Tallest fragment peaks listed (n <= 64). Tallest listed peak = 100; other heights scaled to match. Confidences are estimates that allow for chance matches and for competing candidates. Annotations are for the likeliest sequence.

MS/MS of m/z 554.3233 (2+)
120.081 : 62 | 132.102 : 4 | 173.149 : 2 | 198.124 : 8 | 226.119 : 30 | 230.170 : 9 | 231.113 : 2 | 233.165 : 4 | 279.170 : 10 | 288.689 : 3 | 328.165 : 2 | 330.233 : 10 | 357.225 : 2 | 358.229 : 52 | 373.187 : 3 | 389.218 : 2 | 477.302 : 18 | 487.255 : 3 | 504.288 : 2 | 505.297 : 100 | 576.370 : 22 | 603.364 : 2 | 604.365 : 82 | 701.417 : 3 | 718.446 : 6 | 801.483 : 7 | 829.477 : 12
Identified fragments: 132.102: y1+, 279.170: y2+, 358.229: b1+, 505.297: b2+, 604.365: b3+, 701.417: b4+, 829.477: b5+, 389.218: y3-H2O+, 487.255: y4-NH3+, 330.233: a1+, 477.302: a2+, 576.370: a3+, 801.483: a5+, 198.124: internal-PQ-CO, 226.119: internal-PQ, 373.187: internal-PQF, 120.081: F immonium, 230.170: tag ion
Peptide matches:
1. (tmt)-QFVPQFI [99%]
Mods: a TMT 6/10/11-plex tag on the N-terminus; Elemental formula: C52[13C]4H83N10[15N]O12; Monoisotopic mass: 1106.6327 Da; Mass error: -0.6 ppm; Intensity explained: 94%; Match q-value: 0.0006; Protein match: Collagen alpha-2(VI) chain (COL6A2, P12110); Protein positions: 72-78; Organism: Homo sapiens; Measured neutral mass: 1106.632 Da; Cleavage: one end was not made by the enzyme; Residues the ladder does not order: none

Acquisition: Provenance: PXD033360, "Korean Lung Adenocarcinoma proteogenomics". Taxon: Homo sapiens. Sample details: material: lung tissue; clinical group: never-smoker lung adenocarcinoma without EGFR or ALK alteration; extract: tryptic peptides, high-pH reversed-phase fraction, global proteome; fraction: 16. Proteins were proteolysed with trypsin. Instrument: Q Exactive (fragmentation by HCD).